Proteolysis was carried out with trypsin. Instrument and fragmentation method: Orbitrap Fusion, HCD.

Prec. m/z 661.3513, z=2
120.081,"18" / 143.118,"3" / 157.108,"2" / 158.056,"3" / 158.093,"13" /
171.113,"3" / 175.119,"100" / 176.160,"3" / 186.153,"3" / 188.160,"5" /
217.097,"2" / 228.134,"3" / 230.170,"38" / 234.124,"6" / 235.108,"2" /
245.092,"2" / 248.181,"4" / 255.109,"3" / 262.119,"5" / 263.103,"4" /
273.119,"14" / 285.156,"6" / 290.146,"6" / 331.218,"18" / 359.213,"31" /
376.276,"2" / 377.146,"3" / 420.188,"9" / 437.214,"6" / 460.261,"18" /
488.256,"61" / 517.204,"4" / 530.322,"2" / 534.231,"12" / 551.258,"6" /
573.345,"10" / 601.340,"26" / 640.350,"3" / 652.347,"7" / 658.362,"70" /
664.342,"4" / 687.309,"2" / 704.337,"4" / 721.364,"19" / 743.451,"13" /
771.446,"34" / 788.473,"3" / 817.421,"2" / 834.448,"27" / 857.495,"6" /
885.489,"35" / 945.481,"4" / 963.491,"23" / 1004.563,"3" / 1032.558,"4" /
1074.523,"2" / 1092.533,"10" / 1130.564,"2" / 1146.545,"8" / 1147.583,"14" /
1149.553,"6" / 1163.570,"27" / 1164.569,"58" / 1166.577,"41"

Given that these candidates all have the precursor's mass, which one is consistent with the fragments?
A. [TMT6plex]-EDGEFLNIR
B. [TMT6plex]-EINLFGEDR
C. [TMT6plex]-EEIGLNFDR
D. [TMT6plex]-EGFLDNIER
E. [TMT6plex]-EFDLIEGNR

Answer: C, [TMT6plex]-EEIGLNFDR. The matched b and y ions number 4 for A, 6 for B, 16 for C, 4 for D and 4 for E.

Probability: 99%
Identified fragments:
m/z 175.119: y1
m/z 658.362: b4
m/z 488.256: b2
m/z 230.170: tag ion
m/z 885.489: b6
m/z 771.446: b5
m/z 359.213: b1
m/z 834.448: y7
m/z 601.340: b3
m/z 963.491: y8
m/z 721.364: y6
m/z 120.081: immonium F
m/z 331.218: a1
m/z 460.261: a2
m/z 273.119: y2-NH3
m/z 1147.583: b8
m/z 743.451: a5
m/z 158.093: y1-NH3
m/z 534.231: y4-NH3
m/z 573.345: a3
m/z 420.188: y3-NH3
m/z 652.347: precursor-H2O²⁺
m/z 234.124: NF-CO internal
m/z 437.214: y3
m/z 857.495: a6
m/z 551.258: y4
m/z 285.156: GLN internal
m/z 290.146: y2
m/z 262.119: NF internal
m/z 1032.558: b7
m/z 664.342: y5
m/z 263.103: FD internal
m/z 704.337: y6-NH3
m/z 945.481: y8-H2O
m/z 377.146: NFD internal
m/z 640.350: b4-H2O
m/z 171.113: IG internal
m/z 228.134: LN internal
m/z 143.118: IG-CO internal
m/z 1004.563: a7
m/z 157.108: y1-H2O
m/z 235.108: FD-CO internal
m/z 1130.564: b8-NH3
m/z 817.421: y7-NH3